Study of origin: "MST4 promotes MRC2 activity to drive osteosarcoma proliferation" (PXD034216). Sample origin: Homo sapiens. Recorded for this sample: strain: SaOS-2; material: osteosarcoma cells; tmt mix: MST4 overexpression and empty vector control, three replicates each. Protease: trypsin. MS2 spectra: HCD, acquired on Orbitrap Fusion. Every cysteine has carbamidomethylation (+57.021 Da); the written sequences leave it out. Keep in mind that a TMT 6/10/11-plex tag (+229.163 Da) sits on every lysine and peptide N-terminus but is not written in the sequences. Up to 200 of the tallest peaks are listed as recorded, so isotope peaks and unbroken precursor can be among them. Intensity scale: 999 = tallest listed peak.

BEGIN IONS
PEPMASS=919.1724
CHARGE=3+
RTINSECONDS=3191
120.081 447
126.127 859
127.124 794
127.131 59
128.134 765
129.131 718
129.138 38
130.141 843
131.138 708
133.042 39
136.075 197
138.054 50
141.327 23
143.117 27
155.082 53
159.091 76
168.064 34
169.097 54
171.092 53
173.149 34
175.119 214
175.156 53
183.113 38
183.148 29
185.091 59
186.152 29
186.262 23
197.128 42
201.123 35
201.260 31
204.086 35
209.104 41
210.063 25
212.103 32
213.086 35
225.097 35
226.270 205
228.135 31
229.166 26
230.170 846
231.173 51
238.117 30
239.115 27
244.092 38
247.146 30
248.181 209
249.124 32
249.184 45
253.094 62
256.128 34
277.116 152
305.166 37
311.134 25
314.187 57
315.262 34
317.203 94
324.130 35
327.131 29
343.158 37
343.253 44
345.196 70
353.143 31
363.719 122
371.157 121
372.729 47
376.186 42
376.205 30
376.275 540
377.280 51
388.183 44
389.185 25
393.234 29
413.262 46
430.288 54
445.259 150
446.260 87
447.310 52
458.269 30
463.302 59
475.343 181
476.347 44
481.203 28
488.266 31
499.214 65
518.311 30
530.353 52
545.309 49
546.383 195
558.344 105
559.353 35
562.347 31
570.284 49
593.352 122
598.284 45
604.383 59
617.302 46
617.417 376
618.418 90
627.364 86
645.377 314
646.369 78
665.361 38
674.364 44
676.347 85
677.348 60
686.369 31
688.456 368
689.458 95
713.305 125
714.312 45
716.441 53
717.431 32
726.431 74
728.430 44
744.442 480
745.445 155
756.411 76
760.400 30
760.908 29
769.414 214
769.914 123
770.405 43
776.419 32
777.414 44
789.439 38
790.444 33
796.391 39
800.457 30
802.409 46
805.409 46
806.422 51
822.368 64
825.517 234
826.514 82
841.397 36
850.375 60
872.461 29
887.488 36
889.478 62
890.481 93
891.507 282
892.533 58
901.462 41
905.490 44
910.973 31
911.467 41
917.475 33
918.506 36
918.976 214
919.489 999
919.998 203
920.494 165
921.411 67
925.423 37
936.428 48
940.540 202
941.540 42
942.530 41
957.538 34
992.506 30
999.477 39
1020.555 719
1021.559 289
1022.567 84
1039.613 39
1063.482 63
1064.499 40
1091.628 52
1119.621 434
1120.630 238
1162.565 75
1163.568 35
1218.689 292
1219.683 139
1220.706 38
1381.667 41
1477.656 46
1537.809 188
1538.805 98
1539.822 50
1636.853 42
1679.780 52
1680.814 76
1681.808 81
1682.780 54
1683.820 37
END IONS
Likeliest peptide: SQLSVFEVVPGTDQVDHAAAVK
Est. probability: 99%
Mods: only the fixed ones; Monoisotopic mass: 2754.4958 Da; Precursor error: -0.2 ppm; Share of listed intensity explained: 67%; Protein: Germinal-center associated nuclear protein (MCM3AP, O60318); Observed mass: 2754.495 Da
Explained peaks: [(126.13, "tag reporter"), (230.17, "tag ion"), (130.14, "tag reporter"), (127.12, "tag reporter"), (128.13, "tag reporter"), (1020.56, "b7"), (129.13, "tag reporter"), (131.14, "tag reporter"), (376.28, "y1"), (744.44, "b5"), (120.08, "immonium F"), (1119.62, "b8"), (617.42, "y4"), (688.46, "y5"), (645.38, "b4"), (1218.69, "b9"), (1021.56, "b7 isotope"), (891.51, "b6"), (1120.63, "b8 isotope"), (825.52, "y6"), (769.41, "y13++"), (940.54, "y7"), (546.38, "y3"), (1537.81, "y13"), (475.34, "y2"), (745.45, "b5 isotope"), (277.12, "internal FE"), (445.26, "b2"), (1219.68, "b9 isotope"), (769.91, "y13++ isotope"), (371.16, "internal PGTD"), (558.34, "b3"), (1538.81, "y13 isotope"), (689.46, "y5 isotope"), (317.20, "b1"), (618.42, "y4 isotope"), (446.26, "b2 isotope"), (627.36, "b4-H2O"), (1022.57, "b7 2nd isotope"), (826.51, "y6 isotope"), (726.43, "b5-H2O"), (499.21, "internal PGTDQ"), (253.09, "internal DH"), (127.13, "tag reporter"), (155.08, "internal PG"), (530.35, "a3"), (1091.63, "a8"), (377.28, "y1 isotope"), (231.17, "tag ion isotope"), (413.26, "y6++"), (598.28, "internal PGTDQV"), (476.35, "y2 isotope"), (376.19, "internal VFE"), (197.13, "internal VP"), (941.54, "y7 isotope"), (209.10, "internal HA"), (1039.61, "y8"), (244.09, "internal DQ"), (183.11, "internal LS-H2O"), (129.14, "tag reporter"), (343.16, "internal DQV"), (225.10, "internal DH-CO"), (201.12, "internal LS"), (324.13, "internal DHA"), (559.35, "b3 isotope"), (256.13, "internal PGT"), (249.12, "internal FE-CO"), (228.14, "internal QV"), (238.12, "internal PGT-H2O"), (247.15, "internal VF"), (760.40, "y13-H2O++"), (760.91, "y13-H2O++ isotope")]